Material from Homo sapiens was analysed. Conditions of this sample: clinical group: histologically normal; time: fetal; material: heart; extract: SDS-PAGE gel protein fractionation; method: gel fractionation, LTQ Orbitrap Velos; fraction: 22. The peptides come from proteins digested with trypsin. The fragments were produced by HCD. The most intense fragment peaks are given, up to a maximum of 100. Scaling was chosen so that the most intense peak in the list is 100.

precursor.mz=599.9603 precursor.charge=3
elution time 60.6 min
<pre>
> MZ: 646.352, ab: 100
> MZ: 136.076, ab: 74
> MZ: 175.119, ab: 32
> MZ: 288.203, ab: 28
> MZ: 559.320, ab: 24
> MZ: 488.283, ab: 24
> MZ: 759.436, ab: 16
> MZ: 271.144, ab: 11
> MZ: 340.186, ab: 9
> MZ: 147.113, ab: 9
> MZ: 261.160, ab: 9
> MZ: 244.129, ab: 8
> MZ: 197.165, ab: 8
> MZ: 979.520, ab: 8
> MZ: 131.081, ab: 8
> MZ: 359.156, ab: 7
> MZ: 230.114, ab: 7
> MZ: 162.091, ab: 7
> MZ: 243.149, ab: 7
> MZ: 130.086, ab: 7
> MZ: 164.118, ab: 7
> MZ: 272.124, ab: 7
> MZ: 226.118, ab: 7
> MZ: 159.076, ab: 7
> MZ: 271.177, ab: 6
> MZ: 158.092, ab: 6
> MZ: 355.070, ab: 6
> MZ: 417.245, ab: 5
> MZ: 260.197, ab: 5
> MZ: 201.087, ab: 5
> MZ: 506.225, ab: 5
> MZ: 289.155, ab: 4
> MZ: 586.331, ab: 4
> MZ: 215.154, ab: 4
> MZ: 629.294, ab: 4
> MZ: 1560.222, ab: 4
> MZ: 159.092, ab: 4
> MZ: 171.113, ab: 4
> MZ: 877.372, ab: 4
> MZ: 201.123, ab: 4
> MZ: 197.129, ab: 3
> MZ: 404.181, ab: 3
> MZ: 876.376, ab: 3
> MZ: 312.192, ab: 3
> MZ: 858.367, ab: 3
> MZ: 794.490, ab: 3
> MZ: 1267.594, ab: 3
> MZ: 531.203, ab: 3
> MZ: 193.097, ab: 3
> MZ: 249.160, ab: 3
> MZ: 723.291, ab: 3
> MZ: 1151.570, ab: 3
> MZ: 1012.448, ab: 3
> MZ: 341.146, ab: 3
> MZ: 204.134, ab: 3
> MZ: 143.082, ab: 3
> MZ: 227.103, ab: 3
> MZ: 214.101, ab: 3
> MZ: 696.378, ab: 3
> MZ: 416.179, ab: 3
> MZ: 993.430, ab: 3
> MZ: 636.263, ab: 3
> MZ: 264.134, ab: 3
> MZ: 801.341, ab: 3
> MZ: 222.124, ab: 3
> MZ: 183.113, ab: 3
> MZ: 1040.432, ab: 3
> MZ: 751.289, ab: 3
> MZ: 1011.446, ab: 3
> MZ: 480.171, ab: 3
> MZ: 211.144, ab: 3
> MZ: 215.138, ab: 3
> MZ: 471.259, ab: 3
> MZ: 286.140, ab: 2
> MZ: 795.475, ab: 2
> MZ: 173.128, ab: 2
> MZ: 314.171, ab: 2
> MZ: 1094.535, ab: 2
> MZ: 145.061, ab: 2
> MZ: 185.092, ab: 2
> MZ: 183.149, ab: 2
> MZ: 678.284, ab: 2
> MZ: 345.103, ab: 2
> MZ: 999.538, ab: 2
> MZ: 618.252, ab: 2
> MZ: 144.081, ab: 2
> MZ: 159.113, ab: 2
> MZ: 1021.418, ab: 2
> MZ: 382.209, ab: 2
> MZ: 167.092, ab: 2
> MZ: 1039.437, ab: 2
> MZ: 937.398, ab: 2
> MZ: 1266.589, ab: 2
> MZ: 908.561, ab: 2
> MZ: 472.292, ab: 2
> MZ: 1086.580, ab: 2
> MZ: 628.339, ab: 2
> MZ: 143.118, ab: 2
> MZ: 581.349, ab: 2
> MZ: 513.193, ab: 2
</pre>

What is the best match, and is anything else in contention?
(carb)-VFDKDGNGYISAAELR (prob. 0.90)

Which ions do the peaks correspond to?
131.081 internal SA-CO
136.076 imm Y
143.082 b1
158.092 y1-NH3
159.076 internal SA
173.128 internal IS-CO
175.119 y1
183.113 internal IS-H2O
201.087 internal AE
201.123 internal IS
230.114 internal SAA
244.129 internal DK
271.177 y2-NH3
272.124 internal AAE
288.203 y2
314.171 internal AEL
359.156 internal DKD
416.179 internal DKDG
417.245 y3
471.259 y4-NH3
488.283 y4
506.225 internal FDKD
559.320 y5
628.339 y6-H2O
646.352 y6
759.436 y7
858.367 b8-H2O
876.376 b8
979.520 y9